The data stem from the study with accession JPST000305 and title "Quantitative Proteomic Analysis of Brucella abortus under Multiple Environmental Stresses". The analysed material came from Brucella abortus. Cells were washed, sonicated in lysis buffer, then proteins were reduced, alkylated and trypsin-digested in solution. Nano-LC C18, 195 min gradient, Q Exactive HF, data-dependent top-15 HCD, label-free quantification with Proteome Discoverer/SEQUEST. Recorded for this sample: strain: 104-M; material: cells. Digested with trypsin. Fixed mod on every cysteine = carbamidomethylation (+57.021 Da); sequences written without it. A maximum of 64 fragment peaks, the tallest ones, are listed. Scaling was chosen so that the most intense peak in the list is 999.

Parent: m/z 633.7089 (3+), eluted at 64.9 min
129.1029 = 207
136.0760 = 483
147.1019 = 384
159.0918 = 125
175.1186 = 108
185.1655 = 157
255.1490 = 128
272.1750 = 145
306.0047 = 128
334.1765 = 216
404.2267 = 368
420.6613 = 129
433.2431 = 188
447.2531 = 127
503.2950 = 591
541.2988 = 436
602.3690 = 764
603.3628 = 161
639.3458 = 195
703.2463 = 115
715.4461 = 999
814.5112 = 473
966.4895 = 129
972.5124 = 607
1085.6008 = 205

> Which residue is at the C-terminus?
Residue: arginine (R).

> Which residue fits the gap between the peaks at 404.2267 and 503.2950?
That is a gap of 99.0683, so it matches valine (V) (residue mass 99.0684).

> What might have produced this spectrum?
YGLIKPGENIVLVVAASR, 99%

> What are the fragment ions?
imm. Y at 136.0760; y(1) at 175.1186; b(3) at 334.1765; y(4) at 404.2267; b(4) at 447.2531; y(5) at 503.2950; y(6) at 602.3690; y(7) at 715.4461; y(8) at 814.5112; b(9) at 972.5124; b(10) at 1085.6008

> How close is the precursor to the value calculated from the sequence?
That is an error of +3.1 ppm, since the calculated m/z is 633.7069.

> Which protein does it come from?
Molybdopterin synthase catalytic subunit (moaE, Q57E44), residues 89 to 106.